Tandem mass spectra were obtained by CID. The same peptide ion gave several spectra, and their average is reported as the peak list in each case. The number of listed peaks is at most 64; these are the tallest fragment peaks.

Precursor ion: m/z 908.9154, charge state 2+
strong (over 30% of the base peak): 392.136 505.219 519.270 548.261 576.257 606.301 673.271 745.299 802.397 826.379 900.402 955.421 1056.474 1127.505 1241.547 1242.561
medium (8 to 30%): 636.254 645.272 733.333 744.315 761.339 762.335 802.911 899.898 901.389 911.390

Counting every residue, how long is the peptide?
Peptide length = 17 residues.

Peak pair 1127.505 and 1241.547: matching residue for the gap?
The spacing comes out at 114.042. That corresponds to asparagine (N), residue mass 114.043.

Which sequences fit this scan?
{"FDELANATEGYSGSDLK": "99%"}

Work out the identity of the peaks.
519.270 -> y5, 606.301 -> y6 +S, 826.379 -> y8 +GY, 955.421 -> y9 +E, 1056.474 -> y10 +T, 1127.505 -> y11 +A, 1241.547 -> y12 +N, 392.136 -> b3 +FDE, 505.219 -> b4 +L, 576.257 -> b5 +A, 761.339 -> b7 +NA, 673.271 -> b6-NH3, 744.315 -> b7-NH3, 548.261 -> a5, 733.333 -> a7, 899.898 -> precursor-H2O^2+, 900.402 -> precursor-NH3^2+, 1242.561 -> y12 isotope

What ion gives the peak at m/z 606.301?
Assignment for m/z 606.301: y6, i.e. the last 6 residues (SGSDLK), charge 1+.